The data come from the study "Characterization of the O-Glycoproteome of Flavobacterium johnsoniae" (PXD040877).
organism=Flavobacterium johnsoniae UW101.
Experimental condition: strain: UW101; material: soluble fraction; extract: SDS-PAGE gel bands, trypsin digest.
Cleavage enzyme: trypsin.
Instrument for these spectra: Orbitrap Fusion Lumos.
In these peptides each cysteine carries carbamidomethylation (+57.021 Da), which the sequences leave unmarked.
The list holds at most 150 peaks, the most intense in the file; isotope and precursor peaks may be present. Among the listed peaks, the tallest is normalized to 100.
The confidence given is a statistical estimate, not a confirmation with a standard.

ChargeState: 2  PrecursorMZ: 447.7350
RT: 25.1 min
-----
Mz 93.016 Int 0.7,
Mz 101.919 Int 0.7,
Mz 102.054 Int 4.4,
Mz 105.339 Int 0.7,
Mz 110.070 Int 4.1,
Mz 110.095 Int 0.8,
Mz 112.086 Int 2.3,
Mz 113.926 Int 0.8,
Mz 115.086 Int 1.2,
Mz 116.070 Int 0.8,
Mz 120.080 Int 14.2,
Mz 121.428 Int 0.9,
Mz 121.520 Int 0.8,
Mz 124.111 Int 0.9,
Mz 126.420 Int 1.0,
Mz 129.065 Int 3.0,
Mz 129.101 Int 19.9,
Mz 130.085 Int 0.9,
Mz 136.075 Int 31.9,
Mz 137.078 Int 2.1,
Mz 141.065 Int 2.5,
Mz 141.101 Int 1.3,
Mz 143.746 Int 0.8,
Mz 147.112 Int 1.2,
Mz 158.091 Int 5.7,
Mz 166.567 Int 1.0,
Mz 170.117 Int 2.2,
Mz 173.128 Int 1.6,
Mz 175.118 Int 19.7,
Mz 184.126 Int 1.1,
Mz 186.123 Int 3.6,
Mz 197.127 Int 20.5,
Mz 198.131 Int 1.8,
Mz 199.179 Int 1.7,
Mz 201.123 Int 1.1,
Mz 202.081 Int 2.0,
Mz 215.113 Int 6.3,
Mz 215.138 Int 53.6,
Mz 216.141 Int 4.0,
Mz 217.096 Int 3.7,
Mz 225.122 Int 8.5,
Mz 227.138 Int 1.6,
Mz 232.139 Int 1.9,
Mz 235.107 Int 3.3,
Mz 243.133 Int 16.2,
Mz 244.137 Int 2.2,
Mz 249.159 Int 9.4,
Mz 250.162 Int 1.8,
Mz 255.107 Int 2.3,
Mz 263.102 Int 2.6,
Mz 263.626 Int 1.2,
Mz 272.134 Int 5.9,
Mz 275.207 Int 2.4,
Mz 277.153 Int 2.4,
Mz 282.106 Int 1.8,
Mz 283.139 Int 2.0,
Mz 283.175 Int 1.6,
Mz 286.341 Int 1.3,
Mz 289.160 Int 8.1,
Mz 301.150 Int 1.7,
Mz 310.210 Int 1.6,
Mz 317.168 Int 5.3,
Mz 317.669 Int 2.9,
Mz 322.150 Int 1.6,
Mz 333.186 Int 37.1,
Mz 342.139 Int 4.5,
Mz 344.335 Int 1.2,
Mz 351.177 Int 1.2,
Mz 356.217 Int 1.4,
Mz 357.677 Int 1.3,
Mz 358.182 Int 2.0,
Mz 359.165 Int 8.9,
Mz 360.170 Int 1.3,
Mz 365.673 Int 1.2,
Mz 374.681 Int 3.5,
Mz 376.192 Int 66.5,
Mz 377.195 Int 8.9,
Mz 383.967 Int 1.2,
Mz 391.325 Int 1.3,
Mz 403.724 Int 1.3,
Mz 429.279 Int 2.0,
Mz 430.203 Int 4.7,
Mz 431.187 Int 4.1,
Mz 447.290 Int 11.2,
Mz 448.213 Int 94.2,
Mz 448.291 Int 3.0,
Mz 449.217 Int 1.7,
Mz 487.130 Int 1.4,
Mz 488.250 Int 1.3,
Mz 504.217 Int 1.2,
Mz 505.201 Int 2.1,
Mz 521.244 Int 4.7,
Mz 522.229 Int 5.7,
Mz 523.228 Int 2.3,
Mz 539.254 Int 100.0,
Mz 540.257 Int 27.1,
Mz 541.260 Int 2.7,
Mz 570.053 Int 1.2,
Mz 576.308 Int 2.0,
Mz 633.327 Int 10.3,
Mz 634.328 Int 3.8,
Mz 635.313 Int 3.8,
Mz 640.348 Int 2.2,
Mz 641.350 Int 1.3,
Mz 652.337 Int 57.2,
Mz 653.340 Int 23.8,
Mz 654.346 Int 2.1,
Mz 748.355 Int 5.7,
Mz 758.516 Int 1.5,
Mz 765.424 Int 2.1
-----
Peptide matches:
* ELLYSNR: secure
PTMs: none | Chemical formula: C39H63N11O13 | Calculated mass: 893.4607 Da | Backbone bonds with an ion: 6 of 6 | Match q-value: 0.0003 | Neutral mass: 893.455 Da | Order taken from the database: none
Ions assigned: 539.254 = y4, 376.192 = y3, 652.337 = y5, 215.138 = a2, 136.075 = imm. Y, 540.257 = y4 isotope, 653.340 = y5 isotope, 175.118 = y1, 243.133 = b2, 249.159 = int. LY-CO, 359.165 = y3-NH3, 377.195 = y3 isotope, 225.122 = b2-H2O, 289.160 = y2, 272.134 = y2-NH3, 522.229 = y4-NH3, 158.091 = y1-NH3, 521.244 = y4-H2O, 102.054 = a1, 216.141 = a2 isotope, 635.313 = y5-NH3, 541.260 = y4 2nd isotope, 277.153 = int. LY, 523.228 = y4-NH3 isotope, 112.086 = imm. R-NH3, 244.137 = b2 isotope, 137.078 = imm. Y isotope, 765.424 = y6, 654.346 = y5 2nd isotope, 358.182 = y3-H2O, 202.081 = int. SN, 250.162 = int. LY-CO isotope, 356.217 = b3, 360.170 = y3-NH3 isotope